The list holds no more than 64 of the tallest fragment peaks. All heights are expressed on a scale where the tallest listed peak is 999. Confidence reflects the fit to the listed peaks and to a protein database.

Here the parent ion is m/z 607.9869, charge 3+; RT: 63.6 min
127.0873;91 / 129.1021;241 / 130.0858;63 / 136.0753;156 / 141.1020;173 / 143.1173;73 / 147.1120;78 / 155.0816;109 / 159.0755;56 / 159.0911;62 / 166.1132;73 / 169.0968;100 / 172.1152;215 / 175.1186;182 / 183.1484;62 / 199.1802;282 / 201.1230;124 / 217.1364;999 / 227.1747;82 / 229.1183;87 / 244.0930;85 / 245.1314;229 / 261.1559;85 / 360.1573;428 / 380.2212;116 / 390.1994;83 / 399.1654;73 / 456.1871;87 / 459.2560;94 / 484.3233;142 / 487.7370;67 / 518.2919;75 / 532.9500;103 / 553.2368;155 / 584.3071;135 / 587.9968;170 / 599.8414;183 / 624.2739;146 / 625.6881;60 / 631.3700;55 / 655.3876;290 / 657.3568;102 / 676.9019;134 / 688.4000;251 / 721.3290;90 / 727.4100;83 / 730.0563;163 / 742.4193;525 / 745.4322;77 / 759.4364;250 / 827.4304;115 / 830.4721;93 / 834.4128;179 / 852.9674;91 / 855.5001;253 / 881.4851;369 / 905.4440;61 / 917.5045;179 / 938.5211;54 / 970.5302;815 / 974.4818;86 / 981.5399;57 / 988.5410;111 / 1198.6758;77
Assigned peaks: 970.5302 is y11-H2O | 688.4000 is y7 | 759.4364 is y8 | 129.1021 is y1-H2O | 599.8414 is y13(2+) | 917.5045 is y10 | 834.4128 is b8 | 141.1020 is a2 | 553.2368 is internal PGPWD | 624.2739 is b6 | 584.3071 is y18(3+) | 380.2212 is y8(2+) | 827.4304 is y17(2+) | 988.5410 is y11 | 155.0816 is internal PG | 532.9500 is y16(3+) | 657.3568 is y14(2+) | 169.0968 is b2 | 459.2560 is y10(2+) | 830.4721 is y9 | 127.0873 is internal PG-CO | 721.3290 is b7 | 456.1871 is internal GPWD | 244.0930 is internal EGG | 261.1559 is y3 | 390.1994 is y4 | 147.1120 is y1 | 1198.6758 is y13 | 518.2919 is y5 | 399.1654 is internal PWD | 130.0858 is y1-NH3 | 159.0911 is immonium W | 905.4440 is b9 | 159.0755 is internal AS | 631.3700 is y6
Candidate sequences:
1) APGPWDPLASAAGLKEGGK (99%)
Mods: none
Chemical formula: C82H128N22O25
Calculated monoisotopic mass: 1820.9421 Da
Error: -1.8 ppm
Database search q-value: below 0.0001
Protein match: DnaJ homolog subfamily B member 6 (DNAJB6, O75190)
Taxon: Homo sapiens
Order taken from the database: P4-W5

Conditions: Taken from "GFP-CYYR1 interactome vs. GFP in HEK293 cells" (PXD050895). The sample was taken from Homo sapiens. Recorded for this sample: strain: HEK293; material: cell lysate; extract: GFP-Trap affinity pull-down. Digestion: trypsin. How were the spectra acquired? On Q Exactive HF-X, using HCD.